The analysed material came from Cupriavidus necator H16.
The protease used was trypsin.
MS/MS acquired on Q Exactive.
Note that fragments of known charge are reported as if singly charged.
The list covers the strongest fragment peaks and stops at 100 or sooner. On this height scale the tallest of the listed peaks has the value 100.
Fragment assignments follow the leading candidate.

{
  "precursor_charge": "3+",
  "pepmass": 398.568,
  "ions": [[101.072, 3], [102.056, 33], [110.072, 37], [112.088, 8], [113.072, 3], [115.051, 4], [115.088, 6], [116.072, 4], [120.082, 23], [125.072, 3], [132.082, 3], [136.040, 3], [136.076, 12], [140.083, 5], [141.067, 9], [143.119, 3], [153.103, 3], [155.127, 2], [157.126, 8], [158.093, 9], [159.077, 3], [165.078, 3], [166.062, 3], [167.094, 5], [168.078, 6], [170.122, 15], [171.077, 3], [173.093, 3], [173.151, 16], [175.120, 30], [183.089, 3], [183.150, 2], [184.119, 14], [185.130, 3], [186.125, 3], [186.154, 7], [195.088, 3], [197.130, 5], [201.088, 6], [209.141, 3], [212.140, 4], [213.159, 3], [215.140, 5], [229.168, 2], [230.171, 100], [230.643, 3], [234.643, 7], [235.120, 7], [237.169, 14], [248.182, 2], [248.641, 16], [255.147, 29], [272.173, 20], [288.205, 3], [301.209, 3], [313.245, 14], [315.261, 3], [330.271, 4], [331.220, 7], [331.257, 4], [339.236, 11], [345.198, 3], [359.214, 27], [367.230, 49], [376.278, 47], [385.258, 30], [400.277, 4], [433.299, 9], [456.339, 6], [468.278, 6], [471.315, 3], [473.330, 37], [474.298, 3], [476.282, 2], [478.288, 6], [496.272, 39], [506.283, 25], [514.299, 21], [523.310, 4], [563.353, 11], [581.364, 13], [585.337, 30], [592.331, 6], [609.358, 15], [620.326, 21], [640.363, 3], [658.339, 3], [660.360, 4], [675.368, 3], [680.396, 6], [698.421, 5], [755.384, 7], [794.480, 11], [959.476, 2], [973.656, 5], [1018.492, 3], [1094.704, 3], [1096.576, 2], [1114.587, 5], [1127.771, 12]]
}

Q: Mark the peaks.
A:
175.120 y1+ +R
272.173 y2+ +P
385.258 y3+ +L
514.299 y4+ +E
585.337 y5+ +A
698.421 y6+ +L
367.230 b1+ +(tmt)-H
184.119 b1++
496.272 b2+ +E
248.641 b2++
609.358 b3+ +L
680.396 b4+ +A
158.093 y1-NH3+
255.147 y2-NH3+
339.236 a1+
468.278 a2+
581.364 a3+
102.056 E immonium
110.072 H immonium
112.088 R-NH3 immonium
230.171 tag ion

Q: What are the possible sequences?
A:
#1 (tmt)-HELAELPR (very high)

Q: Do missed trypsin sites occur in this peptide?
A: The peptide contains none.

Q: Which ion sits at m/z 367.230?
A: m/z 367.230 is assigned as b1+, that is, the first residue (H), charge 1+.

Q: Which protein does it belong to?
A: Chromosome partition protein Smc (smc, Q0KA09), residues 516 to 523.

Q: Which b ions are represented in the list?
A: b1, b2, b3 and b4.